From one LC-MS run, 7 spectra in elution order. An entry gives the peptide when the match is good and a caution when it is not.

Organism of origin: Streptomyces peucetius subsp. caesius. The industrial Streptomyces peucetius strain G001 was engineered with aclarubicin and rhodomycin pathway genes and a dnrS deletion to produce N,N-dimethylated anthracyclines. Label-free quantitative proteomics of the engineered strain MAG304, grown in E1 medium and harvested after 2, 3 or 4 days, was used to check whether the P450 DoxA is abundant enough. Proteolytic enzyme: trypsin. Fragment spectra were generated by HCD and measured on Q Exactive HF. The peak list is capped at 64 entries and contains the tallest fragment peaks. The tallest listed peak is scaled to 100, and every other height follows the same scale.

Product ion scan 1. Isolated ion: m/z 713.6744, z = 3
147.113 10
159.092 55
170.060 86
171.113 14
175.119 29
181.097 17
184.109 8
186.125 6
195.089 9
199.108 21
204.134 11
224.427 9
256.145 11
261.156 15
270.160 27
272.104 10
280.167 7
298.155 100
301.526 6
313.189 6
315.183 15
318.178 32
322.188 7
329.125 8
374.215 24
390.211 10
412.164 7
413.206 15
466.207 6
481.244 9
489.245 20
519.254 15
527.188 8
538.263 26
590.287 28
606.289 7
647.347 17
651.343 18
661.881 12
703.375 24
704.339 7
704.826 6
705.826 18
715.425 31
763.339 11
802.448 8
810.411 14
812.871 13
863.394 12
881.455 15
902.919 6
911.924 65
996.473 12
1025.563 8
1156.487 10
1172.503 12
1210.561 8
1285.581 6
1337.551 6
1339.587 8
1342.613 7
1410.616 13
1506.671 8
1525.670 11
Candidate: WKPTVDAEQC(+57.02)RDIGYGGGK isolated at M+2
Posterior probability: 0.90
Chemical formula: C92H141N27O30S
Calculated mass: 2136.0058 Da
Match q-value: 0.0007
Fragment matches:
147.113 10 y1
159.092 55 immonium W
170.060 86 ?
171.113 14 int IG
175.119 29 ?
181.097 17 int PT-H2O
184.109 8 ?
186.125 6 y2-H2O
195.089 9 ?
199.108 21 int PT
204.134 11 y2
224.427 9 ?
256.145 11 ?
261.156 15 y3
270.160 27 ?
272.104 10 ?
280.167 7 ?
298.155 100 b2-NH3
301.526 6 ?
313.189 6 ?
315.183 15 b2
318.178 32 y4
322.188 7 ?
329.125 8 ?
374.215 24 ?
390.211 10 ?
412.164 7 ?
413.206 15 int PTVD
466.207 6 ?
481.244 9 y5
489.245 20 ?
519.254 15 b9-H2O++
527.188 8 ?
538.263 26 y6
590.287 28 ?
606.289 7 ?
647.347 17 ?
651.343 18 y7
661.881 12 ?
703.375 24 ?
704.339 7 ?
704.826 6 ?
705.826 18 y13++
715.425 31 ?
763.339 11 y14++
802.448 8 ?
810.411 14 ?
812.871 13 y15++
863.394 12 y16++
881.455 15 ?
902.919 6 y17-H2O++
911.924 65 y17++
996.473 12 ?
1025.563 8 ?
1156.487 10 ?
1172.503 12 ?
1210.561 8 y11
1285.581 6 ?
1337.551 6 ?
1339.587 8 ?
1342.613 7 ?
1410.616 13 ?
1506.671 8 ?
1525.670 11 y14

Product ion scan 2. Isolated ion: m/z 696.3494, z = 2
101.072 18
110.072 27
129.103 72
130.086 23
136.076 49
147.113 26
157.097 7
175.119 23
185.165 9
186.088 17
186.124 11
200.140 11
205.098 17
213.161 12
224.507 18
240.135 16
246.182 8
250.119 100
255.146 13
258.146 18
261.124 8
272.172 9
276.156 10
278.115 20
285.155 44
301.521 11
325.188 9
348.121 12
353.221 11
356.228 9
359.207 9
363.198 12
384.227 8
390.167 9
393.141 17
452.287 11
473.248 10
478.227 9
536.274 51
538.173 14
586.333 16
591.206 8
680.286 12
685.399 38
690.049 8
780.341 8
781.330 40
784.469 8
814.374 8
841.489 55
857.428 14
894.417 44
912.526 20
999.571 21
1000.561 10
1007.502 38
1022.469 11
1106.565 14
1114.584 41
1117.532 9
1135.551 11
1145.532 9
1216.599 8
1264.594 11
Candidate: (+57.02)-GYDSAGVVINSPR
Posterior probability: 0.55
Fragment matches:
101.072 18 ?
110.072 27 ?
129.103 72 ?
130.086 23 ?
136.076 49 immonium Y
147.113 26 ?
157.097 7 ?
175.119 23 y1
185.165 9 ?
186.088 17 ?
186.124 11 ?
200.140 11 ?
205.098 17 ?
213.161 12 ?
224.507 18 ?
240.135 16 ?
246.182 8 ?
250.119 100 a2
255.146 13 y2-NH3
258.146 18 ?
261.124 8 ?
272.172 9 y2
276.156 10 ?
278.115 20 b2
285.155 44 ?
301.521 11 ?
325.188 9 ?
348.121 12 ?
353.221 11 ?
356.228 9 ?
359.207 9 y3
363.198 12 ?
384.227 8 y7-NH3++
390.167 9 ?
393.141 17 b3
452.287 11 ?
473.248 10 y4
478.227 9 ?
536.274 51 ?
538.173 14 ?
586.333 16 y5
591.206 8 ?
680.286 12 ?
685.399 38 y6
690.049 8 ?
780.341 8 ?
781.330 40 ?
784.469 8 y7
814.374 8 ?
841.489 55 y8
857.428 14 ?
894.417 44 ?
912.526 20 y9
999.571 21 y10
1000.561 10 ?
1007.502 38 ?
1022.469 11 ?
1106.565 14 ?
1114.584 41 y11
1117.532 9 ?
1135.551 11 ?
1145.532 9 ?
1216.599 8 ?
1264.594 11 ?

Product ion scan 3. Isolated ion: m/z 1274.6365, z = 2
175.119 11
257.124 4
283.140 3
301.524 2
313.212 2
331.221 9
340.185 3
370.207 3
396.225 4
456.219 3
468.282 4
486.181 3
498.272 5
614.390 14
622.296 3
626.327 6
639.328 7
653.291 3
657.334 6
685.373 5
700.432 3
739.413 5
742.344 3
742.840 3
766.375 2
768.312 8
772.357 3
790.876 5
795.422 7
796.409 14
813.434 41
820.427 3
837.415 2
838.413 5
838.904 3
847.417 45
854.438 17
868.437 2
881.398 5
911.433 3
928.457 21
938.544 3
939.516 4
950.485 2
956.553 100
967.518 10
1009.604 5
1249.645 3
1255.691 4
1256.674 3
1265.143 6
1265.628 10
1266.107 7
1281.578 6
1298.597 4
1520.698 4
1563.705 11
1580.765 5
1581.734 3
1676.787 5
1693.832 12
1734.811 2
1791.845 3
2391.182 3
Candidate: AVAQQQIDIPGQPASDDQPAGERR isolated at M+1
Posterior probability: 0.99
Chemical formula: C105H171N35O39
Calculated mass: 2546.2473 Da
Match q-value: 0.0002
Fragment matches:
175.119 11 y1
257.124 4 int QQ
283.140 3 int PGQ
301.524 2 ?
313.212 2 y2-H2O
331.221 9 y2
340.185 3 ?
370.207 3 b4
396.225 4 int IPGQ
456.219 3 int AQQQ
468.282 4 ?
486.181 3 int PASDD
498.272 5 b5
614.390 14 ?
622.296 3 ?
626.327 6 b6
639.328 7 ?
653.291 3 ?
657.334 6 ?
685.373 5 y6
700.432 3 ?
739.413 5 b7
742.344 3 y14++
742.840 3 y14++ iso1
766.375 2 ?
768.312 8 ?
772.357 3 ?
790.876 5 y15++
795.422 7 y7-H2O
796.409 14 y7-NH3
813.434 41 y7
820.427 3 ?
837.415 2 b8-NH3
838.413 5 y16-H2O++
838.904 3 y16-NH3++
847.417 45 y16++
854.438 17 b8
868.437 2 ?
881.398 5 ?
911.433 3 y8-NH3
928.457 21 y8
938.544 3 ?
939.516 4 ?
950.485 2 b9-NH3
956.553 100 ?
967.518 10 b9
1009.604 5 ?
1249.645 3 b12
1255.691 4 ?
1256.674 3 ?
1265.143 6 parent-H2O++
1265.628 10 parent-NH3++
1266.107 7 ?
1281.578 6 y12-NH3
1298.597 4 y12
1520.698 4 ?
1563.705 11 y15-NH3
1580.765 5 y15
1581.734 3 ?
1676.787 5 y16-NH3
1693.832 12 y16
1734.811 2 b17
1791.845 3 y17-NH3
2391.182 3 ?

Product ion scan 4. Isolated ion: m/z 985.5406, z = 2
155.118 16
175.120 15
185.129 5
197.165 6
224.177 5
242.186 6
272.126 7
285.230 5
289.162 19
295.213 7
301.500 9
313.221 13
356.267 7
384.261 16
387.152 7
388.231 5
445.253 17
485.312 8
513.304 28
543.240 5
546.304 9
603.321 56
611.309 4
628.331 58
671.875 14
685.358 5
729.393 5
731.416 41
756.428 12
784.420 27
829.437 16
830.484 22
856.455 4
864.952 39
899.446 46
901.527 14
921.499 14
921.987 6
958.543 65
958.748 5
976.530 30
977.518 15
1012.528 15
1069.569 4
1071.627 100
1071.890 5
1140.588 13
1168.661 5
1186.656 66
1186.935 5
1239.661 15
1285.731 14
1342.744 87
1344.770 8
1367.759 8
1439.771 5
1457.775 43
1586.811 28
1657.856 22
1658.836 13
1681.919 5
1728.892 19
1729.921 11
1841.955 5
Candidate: KLAAEN(+0.98)GVDLGAVKGTGVGGR
Posterior probability: 0.99
Chemical formula: C83H144N26O29
Calculated mass: 1969.0593 Da
Mass error: +3.8 ppm
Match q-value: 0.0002
Fragment matches:
155.118 16 ?
175.120 15 y1
185.129 5 int LA
197.165 6 ?
224.177 5 b2-H2O
242.186 6 b2
272.126 7 int AAE
285.230 5 a3
289.162 19 y3
295.213 7 b3-H2O
301.500 9 ?
313.221 13 b3
356.267 7 a4
384.261 16 b4
387.152 7 int AAEN(+0.98)
388.231 5 y4
445.253 17 y5
485.312 8 a5
513.304 28 b5
543.240 5 ?
546.304 9 y6
603.321 56 y7
611.309 4 b6-NH3
628.331 58 b6
671.875 14 y15++
685.358 5 b7
729.393 5 y16++
731.416 41 y8
756.428 12 a8
784.420 27 b8
829.437 16 y18++
830.484 22 y9
856.455 4 ?
864.952 39 y19++
899.446 46 b9
901.527 14 y10
921.499 14 y20++
921.987 6 ?
958.543 65 y11
958.748 5 ?
976.530 30 parent-H2O++
977.518 15 ?
1012.528 15 b10
1069.569 4 ?
1071.627 100 y12
1071.890 5 ?
1140.588 13 b12
1168.661 5 y13-H2O
1186.656 66 y13
1186.935 5 ?
1239.661 15 b13
1285.731 14 y14
1342.744 87 y15
1344.770 8 ?
1367.759 8 b14
1439.771 5 y16-H2O
1457.775 43 y16
1586.811 28 y17
1657.856 22 y18
1658.836 13 ?
1681.919 5 b18
1728.892 19 y19
1729.921 11 ?
1841.955 5 y20

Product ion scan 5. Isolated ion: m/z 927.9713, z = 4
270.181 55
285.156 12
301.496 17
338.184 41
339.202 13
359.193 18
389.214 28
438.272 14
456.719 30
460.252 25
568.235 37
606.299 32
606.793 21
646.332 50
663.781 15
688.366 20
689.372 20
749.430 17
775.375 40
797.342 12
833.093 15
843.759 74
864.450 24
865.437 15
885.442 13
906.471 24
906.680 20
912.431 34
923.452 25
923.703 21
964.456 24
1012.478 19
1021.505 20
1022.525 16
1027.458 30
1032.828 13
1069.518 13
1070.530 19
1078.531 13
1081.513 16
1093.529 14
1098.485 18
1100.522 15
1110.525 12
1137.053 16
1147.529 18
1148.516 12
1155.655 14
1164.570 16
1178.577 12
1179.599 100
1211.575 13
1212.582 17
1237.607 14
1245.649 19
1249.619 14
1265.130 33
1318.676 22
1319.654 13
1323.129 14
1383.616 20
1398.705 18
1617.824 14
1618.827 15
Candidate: LGVLTQHDSLDPEATIRHEVIGDLADHEWAGNAK isolated at M+1
Posterior probability: 0.90
Chemical formula: C161H251N47O54
Calculated mass: 3706.8340 Da
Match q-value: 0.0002
Fragment matches:
270.181 55 b3
285.156 12 ?
301.496 17 ?
338.184 41 ?
339.202 13 ?
359.193 18 ?
389.214 28 y4
438.272 14 ?
456.719 30 y8++
460.252 25 y5
568.235 37 ?
606.299 32 y11++
606.793 21 ?
646.332 50 y6
663.781 15 ?
688.366 20 ?
689.372 20 ?
749.430 17 b7
775.375 40 y7
797.342 12 ?
833.093 15 b23+++
843.759 74 y23+++
864.450 24 b8
865.437 15 ?
885.442 13 ?
906.471 24 ?
906.680 20 ?
912.431 34 y8
923.452 25 parent-NH3++++
923.703 21 parent-NH3++++ iso1
964.456 24 ?
1012.478 19 ?
1021.505 20 b28+++
1022.525 16 ?
1027.458 30 y9
1032.828 13 y28+++
1069.518 13 ?
1070.530 19 ?
1078.531 13 ?
1081.513 16 ?
1093.529 14 ?
1098.485 18 y10
1100.522 15 ?
1110.525 12 ?
1137.053 16 ?
1147.529 18 ?
1148.516 12 ?
1155.655 14 ?
1164.570 16 ?
1178.577 12 ?
1179.599 100 b11
1211.575 13 y11
1212.582 17 y11 iso1
1237.607 14 ?
1245.649 19 ?
1249.619 14 ?
1265.130 33 y23++
1318.676 22 ?
1319.654 13 ?
1323.129 14 ?
1383.616 20 y13
1398.705 18 b26++
1617.824 14 ?
1618.827 15 ?

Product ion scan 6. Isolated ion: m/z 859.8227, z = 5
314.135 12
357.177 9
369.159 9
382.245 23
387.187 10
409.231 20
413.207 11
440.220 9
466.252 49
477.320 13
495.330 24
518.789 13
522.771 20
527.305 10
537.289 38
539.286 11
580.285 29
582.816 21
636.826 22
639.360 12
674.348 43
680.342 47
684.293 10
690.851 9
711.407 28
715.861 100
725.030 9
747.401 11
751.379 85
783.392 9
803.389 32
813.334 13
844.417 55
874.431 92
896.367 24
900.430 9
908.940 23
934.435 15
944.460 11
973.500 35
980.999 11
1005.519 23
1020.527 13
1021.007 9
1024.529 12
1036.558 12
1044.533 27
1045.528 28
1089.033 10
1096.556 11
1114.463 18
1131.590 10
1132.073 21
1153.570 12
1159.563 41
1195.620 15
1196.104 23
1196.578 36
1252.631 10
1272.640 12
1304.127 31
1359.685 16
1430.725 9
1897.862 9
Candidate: TDPVGKLPSELDQLPDRDAEETAEWAASLDAVAEHAGPHR isolated at M+1
Posterior probability: 0.99
Chemical formula: C184H285N53O66
Calculated mass: 4293.0574 Da
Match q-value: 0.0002
Fragment matches:
314.135 12 b3
357.177 9 int LDQ
369.159 9 ?
382.245 23 int PVGK
387.187 10 y11+++
409.231 20 y3
413.207 11 b4
440.220 9 ?
466.252 49 y4
477.320 13 ?
495.330 24 int PVGKL
518.789 13 ?
522.771 20 y10++
527.305 10 ?
537.289 38 y5
539.286 11 ?
580.285 29 y11++
582.816 21 ?
636.826 22 y12++
639.360 12 ?
674.348 43 y6
680.342 47 y13++
684.293 10 int PDRDAE
690.851 9 b13++
711.407 28 b7
715.861 100 y14++
725.030 9 ?
747.401 11 b14++
751.379 85 y15++
783.392 9 ?
803.389 32 y7
813.334 13 ?
844.417 55 y16++
874.431 92 y8
896.367 24 ?
900.430 9 y17-NH3++
908.940 23 y17++
934.435 15 y26+++
944.460 11 y18++
973.500 35 y9
980.999 11 ?
1005.519 23 ?
1020.527 13 ?
1021.007 9 ?
1024.529 12 b10
1036.558 12 ?
1044.533 27 y10
1045.528 28 y10 iso1
1089.033 10 b20++
1096.556 11 ?
1114.463 18 ?
1131.590 10 ?
1132.073 21 ?
1153.570 12 b21++
1159.563 41 y11
1195.620 15 ?
1196.104 23 ?
1196.578 36 ?
1252.631 10 b12
1272.640 12 y12
1304.127 31 b24++
1359.685 16 y13
1430.725 9 y14
1897.862 9 ?

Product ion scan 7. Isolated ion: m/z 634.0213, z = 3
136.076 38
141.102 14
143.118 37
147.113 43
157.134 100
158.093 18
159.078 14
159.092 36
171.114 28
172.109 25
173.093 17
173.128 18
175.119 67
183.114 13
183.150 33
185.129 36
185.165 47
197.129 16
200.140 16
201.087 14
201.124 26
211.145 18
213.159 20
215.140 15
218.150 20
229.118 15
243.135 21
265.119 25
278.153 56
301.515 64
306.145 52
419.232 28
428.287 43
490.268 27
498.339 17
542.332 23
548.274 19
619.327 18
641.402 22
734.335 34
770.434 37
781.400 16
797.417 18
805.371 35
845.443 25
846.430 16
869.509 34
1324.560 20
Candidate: (+57.02)-TFIAEDALLVEVNPLAK
Posterior probability: 0.90
Chemical formula: C87H142N20O27
Calculated mass: 1899.0353 Da
Mass error: +3.5 ppm
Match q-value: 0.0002
Fragment matches:
136.076 38 ?
141.102 14 ?
143.118 37 ?
147.113 43 y1
157.134 100 ?
158.093 18 ?
159.078 14 b1
159.092 36 ?
171.114 28 ?
172.109 25 ?
173.093 17 ?
173.128 18 ?
175.119 67 ?
183.114 13 ?
183.150 33 ?
185.129 36 ?
185.165 47 ?
197.129 16 ?
200.140 16 y2-H2O
201.087 14 ?
201.124 26 y2-NH3
211.145 18 ?
213.159 20 ?
215.140 15 ?
218.150 20 y2
229.118 15 ?
243.135 21 ?
265.119 25 ?
278.153 56 a2
301.515 64 ?
306.145 52 b2
419.232 28 b3
428.287 43 y4
490.268 27 b4
498.339 17 ?
542.332 23 y5
548.274 19 ?
619.327 18 ?
641.402 22 y6
734.335 34 b6
770.434 37 y7
781.400 16 ?
797.417 18 ?
805.371 35 b7
845.443 25 ?
846.430 16 ?
869.509 34 y8
1324.560 20 ?